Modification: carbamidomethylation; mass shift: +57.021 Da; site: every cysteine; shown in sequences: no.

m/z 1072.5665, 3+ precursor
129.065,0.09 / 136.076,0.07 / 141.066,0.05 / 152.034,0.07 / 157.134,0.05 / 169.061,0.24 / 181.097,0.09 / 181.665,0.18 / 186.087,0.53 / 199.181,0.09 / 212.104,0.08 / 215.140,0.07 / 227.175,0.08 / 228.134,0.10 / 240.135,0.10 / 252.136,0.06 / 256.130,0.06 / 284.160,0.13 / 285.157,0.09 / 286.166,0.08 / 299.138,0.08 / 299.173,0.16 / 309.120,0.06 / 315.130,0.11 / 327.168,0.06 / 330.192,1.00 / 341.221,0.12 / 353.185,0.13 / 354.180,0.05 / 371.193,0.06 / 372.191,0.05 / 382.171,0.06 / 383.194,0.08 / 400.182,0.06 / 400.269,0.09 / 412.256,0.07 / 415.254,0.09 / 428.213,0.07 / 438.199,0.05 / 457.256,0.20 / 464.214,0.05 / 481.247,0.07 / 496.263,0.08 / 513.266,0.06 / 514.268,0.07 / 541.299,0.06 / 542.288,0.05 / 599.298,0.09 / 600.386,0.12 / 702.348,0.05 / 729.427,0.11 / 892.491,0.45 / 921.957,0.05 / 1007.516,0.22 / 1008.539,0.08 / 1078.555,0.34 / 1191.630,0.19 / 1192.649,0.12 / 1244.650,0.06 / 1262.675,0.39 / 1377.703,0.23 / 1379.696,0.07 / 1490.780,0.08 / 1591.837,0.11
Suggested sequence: GQVSAASTILINAEPTATLDALADYETVRPK, 0.99
PTMs: none | Elemental formula: C140H231N37O49 | Theoretical neutral mass: 3214.6721 Da | Error: +1.7 ppm | Explained intensity: 56% | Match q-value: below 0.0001 | Taxon: Mycobacterium tuberculosis | Observed mass: 3214.678 Da
Fragment annotation: 136.076 -> Imm-Y, 169.061 -> b2-NH3, 186.087 -> b2, 199.181 -> int IL-CO, 215.140 -> int TI, 227.175 -> int IL, 228.134 -> int QV, 285.157 -> b3, 299.173 -> int INA, 315.130 -> int NAE, 341.221 -> int LIN, 354.180 -> b4-H2O, 371.193 -> int PTAT, 372.191 -> b4, 400.269 -> y3, 412.256 -> int LINA, 415.254 -> int STIL, 428.213 -> int INAE, 514.268 -> b6, 600.386 -> y5, 702.348 -> b8, 729.427 -> y6, 892.491 -> y7, 1007.516 -> y8, 1078.555 -> y9, 1191.630 -> y10, 1244.650 -> y11-H2O, 1262.675 -> y11, 1377.703 -> y12, 1490.780 -> y13, 1591.837 -> y14

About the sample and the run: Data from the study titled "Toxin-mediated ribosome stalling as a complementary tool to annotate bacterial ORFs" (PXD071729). Sample species: Mycobacterium tuberculosis H37Rv. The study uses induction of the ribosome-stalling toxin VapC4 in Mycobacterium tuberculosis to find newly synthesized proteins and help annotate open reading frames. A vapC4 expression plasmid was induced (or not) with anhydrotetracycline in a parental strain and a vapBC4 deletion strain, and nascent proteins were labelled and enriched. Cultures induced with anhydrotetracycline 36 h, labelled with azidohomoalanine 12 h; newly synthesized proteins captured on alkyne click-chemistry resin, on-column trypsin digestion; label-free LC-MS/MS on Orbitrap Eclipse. The enzyme used for digestion was trypsin. The instrument used was Orbitrap Eclipse.